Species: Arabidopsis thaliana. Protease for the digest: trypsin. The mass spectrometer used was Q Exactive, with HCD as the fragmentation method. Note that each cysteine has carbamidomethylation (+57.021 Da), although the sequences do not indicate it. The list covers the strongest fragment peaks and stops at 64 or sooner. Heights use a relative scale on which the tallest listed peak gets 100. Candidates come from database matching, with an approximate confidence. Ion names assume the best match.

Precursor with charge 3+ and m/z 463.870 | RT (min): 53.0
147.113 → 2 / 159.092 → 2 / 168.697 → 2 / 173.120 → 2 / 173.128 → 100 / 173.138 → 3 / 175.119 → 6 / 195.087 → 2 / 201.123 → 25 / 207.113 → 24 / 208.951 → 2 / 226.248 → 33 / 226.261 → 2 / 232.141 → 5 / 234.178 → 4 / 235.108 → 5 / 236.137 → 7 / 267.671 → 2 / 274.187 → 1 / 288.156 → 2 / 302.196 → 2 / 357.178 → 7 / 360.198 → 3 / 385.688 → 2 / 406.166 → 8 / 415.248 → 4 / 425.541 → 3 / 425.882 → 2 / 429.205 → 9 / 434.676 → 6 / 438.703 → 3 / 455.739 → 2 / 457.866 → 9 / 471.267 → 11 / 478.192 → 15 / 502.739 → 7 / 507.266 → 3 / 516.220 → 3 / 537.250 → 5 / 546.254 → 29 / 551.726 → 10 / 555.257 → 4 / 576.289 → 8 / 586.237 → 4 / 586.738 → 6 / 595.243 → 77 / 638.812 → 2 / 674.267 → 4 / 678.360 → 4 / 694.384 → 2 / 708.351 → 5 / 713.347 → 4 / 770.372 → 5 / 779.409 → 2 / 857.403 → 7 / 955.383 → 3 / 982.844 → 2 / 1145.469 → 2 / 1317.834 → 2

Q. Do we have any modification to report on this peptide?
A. Yes; phosphorylation on S8.

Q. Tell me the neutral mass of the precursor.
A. A neutral mass of 1388.588 Da follows from (m/z − 1.00728) × 3.

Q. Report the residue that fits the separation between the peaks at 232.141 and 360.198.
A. With a residue mass of 128.059, glutamine (Q) matches the gap of 128.057.

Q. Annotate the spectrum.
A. 173.128 a2, 175.119 y1, 195.087 internal GH, 201.123 b2, 207.113 internal SF-CO, 232.141 y2, 235.108 internal SF, 288.156 b3, 357.178 y6-H3PO4^2, 360.198 y3, 385.688 y7-H3PO4^2, 406.166 y6^2, 429.205 y8-H3PO4^2, 434.676 y7^2, 457.866 parent-H2O^3, 478.192 y8^2, 502.739 y9-H3PO4^2, 507.266 y4, 546.254 y10-H3PO4^2, 551.726 y9^2, 576.289 y5-H3PO4, 586.237 y10-H2O^2, 595.243 y10^2, 674.267 y5, 713.347 y6-H3PO4, 770.372 y7-H3PO4, 857.403 y8-H3PO4, 955.383 y8

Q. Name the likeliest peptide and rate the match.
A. SLSFSGHS[Phospho]FQGR (0.99)

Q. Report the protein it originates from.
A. CBS domain-containing protein CBSCBSPB4 (CBSCBSPB4, Q0WLC7), residues 11 to 22 (shared; other genes: 2).